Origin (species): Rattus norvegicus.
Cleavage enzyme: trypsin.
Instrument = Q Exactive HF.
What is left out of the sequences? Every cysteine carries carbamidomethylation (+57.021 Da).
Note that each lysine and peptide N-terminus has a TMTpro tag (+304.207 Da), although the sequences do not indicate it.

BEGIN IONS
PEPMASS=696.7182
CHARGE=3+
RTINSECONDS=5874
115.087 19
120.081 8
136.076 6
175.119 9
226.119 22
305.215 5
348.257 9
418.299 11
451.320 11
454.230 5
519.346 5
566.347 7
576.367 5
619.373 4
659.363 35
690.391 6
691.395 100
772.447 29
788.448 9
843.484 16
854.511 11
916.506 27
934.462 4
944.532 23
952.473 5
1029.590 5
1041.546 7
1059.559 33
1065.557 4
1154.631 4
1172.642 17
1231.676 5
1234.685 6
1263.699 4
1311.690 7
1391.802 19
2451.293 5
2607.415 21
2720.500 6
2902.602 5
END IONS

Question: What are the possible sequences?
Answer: LTGDPQLDTAIGQWLR (secure)

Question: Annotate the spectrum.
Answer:
- 175.119: y1
- 226.119: internal PQ
- 305.215: cleaved tag
- 418.299: b1
- 454.230: internal DPQL
- 519.346: b2
- 576.367: b3
- 659.363: y5
- 691.395: b4
- 772.447: y6
- 788.448: b5
- 843.484: y7
- 916.506: b6
- 944.532: y8
- 1029.590: b7
- 1041.546: y9-H2O
- 1059.559: y9
- 1154.631: y10-H2O
- 1172.642: y10